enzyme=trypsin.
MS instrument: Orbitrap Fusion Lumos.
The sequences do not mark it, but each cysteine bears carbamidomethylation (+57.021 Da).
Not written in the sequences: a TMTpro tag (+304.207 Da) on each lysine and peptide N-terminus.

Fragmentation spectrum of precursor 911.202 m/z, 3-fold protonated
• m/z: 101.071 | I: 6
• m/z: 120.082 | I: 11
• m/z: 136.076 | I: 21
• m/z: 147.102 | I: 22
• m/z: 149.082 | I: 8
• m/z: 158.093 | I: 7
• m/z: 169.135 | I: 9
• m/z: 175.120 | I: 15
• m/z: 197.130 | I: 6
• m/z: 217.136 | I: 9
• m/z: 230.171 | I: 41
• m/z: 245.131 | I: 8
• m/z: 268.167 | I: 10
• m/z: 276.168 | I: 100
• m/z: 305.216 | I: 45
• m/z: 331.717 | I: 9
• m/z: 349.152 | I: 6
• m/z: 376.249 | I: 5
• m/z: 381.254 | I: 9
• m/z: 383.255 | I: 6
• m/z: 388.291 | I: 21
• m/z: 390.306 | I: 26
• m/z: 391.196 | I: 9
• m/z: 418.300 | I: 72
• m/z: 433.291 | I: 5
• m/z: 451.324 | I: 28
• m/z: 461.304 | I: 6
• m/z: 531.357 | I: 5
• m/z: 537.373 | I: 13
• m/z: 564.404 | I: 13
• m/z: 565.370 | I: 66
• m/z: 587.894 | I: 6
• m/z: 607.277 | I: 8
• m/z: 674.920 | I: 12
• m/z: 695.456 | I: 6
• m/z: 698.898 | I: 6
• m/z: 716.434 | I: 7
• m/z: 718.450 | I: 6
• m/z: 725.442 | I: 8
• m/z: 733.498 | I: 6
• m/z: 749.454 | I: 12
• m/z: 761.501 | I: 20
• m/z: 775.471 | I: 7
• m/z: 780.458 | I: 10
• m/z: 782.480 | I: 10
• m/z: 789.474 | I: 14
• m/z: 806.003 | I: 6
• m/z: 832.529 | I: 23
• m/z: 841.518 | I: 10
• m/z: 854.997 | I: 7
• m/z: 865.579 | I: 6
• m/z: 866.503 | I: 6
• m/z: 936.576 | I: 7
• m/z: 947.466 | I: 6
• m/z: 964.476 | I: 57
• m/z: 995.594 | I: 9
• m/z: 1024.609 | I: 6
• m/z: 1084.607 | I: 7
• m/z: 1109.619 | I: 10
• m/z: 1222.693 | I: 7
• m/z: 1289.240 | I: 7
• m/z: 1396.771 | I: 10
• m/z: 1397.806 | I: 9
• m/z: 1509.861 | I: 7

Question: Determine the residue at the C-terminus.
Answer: Arginine, i.e. R.

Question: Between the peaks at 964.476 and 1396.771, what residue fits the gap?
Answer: A residue mass of 432.302, that of lysine (K) with a TMTpro tag, matches the observed gap of 432.295.

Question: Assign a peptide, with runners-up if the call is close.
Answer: LFPVAYNLIKPFLSEDTR (confidence 0.99)

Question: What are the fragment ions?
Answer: Imm-F 120.082 | Imm-Y 136.076 | y1-NH3 158.093 | int. PV-CO 169.135 | y1 175.120 | int. PV 197.130 | int. FP-CO 217.136 | int. FP 245.131 | int. PVA 268.167 | y2 276.168 | cleaved tag 305.216 | int. AYN 349.152 | a1 390.306 | y3 391.196 | b1 418.300 | a2 537.373 | b2 565.370 | y5 607.277 | y9 2+ 698.898 | a4 733.498 | b4 761.501 | b5 832.529 | y8 964.476 | b6 995.594 | b7 1109.619 | y9 1396.771 | y10 1509.861

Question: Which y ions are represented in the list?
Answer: y1, y2, y3, y5, y8, y9 and y10.

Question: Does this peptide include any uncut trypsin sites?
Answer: Missed cleavages: none.